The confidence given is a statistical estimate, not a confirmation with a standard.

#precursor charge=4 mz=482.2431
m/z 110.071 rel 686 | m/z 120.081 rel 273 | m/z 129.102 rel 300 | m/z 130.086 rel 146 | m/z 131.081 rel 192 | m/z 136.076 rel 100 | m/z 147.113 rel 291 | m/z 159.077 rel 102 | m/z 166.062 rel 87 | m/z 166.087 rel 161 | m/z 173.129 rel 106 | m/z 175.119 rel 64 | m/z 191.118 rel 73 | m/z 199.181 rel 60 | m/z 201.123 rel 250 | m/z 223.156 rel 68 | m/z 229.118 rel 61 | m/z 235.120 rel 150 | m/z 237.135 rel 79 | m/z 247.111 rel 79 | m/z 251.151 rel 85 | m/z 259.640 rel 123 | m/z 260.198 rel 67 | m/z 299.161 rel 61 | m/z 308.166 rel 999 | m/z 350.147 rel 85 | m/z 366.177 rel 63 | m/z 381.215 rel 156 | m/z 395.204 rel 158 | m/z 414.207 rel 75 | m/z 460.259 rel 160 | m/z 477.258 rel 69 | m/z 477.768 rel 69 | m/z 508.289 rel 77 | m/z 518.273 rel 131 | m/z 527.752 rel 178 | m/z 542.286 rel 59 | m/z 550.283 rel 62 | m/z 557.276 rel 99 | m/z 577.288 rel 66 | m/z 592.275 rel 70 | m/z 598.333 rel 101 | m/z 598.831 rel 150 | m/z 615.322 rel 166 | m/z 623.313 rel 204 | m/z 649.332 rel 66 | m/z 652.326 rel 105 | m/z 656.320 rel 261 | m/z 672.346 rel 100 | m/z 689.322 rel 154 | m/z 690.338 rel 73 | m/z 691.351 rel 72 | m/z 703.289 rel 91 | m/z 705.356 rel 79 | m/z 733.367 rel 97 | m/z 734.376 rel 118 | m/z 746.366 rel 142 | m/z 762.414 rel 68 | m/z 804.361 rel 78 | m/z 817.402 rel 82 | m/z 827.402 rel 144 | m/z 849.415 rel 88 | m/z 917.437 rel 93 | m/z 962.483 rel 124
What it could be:
- SAVHIDPEIHPDPHSFK | 99%
PTMs: none
Chemical formula: C87H128N24O26
Precursor mass error: +0.1 ppm
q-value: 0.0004
Neutral mass: 1924.943 Da
Order not shown by the fragments: S1-A2, V3-H4, P7-E8, P11-D12, S15-F16
Fragment annotation: immonium H 110.071, immonium F 120.081, y1-H2O 129.102, y1-NH3 130.086, a2 131.081, y1 147.113, b2 159.077, int ID-CO 201.123, int HI-CO 223.156, int ID 229.118, int HP 235.120, int VH 237.135, int HI 251.151, y4++ 259.640, y5-H2O++ 299.161, y5++ 308.166, int HPD 350.147, int HID 366.177, y3 381.215, b4 395.204, y7++ 414.207, b5 508.289, y4 518.273, b10++ 550.283, y5 615.322, b6 623.313, y11++ 652.326, b12++ 656.320, int PEIHPD 689.322, y7 827.402, b8 849.415, b9 962.483

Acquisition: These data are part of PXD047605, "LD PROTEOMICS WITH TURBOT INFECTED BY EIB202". Species sampled: Scophthalmus maximus. Recorded for this sample: material: liver lipid droplets; time: 48 hours post-injection; treatment: PBS injection (control). Protease used: trypsin. Instrument: Q Exactive HF; fragmentation: HCD.